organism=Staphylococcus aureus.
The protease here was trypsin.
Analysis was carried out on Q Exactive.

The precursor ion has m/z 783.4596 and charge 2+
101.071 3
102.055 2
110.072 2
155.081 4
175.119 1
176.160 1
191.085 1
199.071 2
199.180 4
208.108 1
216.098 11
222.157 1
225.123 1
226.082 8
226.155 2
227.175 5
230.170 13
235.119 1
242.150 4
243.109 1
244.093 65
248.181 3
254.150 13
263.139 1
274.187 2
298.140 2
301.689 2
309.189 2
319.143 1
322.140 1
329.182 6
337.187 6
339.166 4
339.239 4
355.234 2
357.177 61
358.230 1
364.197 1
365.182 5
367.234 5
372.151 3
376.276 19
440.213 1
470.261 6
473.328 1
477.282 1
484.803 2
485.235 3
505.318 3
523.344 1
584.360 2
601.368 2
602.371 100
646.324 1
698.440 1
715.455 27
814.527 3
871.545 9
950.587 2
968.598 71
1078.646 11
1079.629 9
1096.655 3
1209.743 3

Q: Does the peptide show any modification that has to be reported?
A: Yes, the peptide carries a TMT 6/10/11-plex tag on K12.

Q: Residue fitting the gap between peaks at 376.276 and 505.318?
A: Delta = 129.042; match: glutamate (E) (residue mass 129.043).

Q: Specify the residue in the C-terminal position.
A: It is lysine (K).

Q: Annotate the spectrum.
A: y1+ (376.276), y2+ (505.318), y3+ (602.371), y4+ (715.455), y5+ (814.527), y6+ (871.545), y7+ (968.598), y7++ (484.803), y8+ (1096.655), y9+ (1209.743), b2+ (244.093), b3+ (357.177), b4+ (470.261), y3-H2O+ (584.360), y7-H2O+ (950.587), y8-H2O+ (1078.646), y8-NH3+ (1079.629), b2-H2O+ (226.082), b3-H2O+ (339.166), a2+ (216.098), a3+ (329.182), PG internal (155.081), II-CO internal (199.180), II internal (227.175), IQ internal (242.150), PGV internal (254.150), IIQ internal (355.234), PGVL internal (367.234), Q immonium (101.071), E immonium (102.055), whole tag (230.170)

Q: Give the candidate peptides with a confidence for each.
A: NEIIQPGVLPEK[TMT6plex] [99%]

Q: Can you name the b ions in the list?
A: b2, b3 and b4.

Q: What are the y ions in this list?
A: y1, y2, y3, y4, y5, y6, y7, y8 and y9.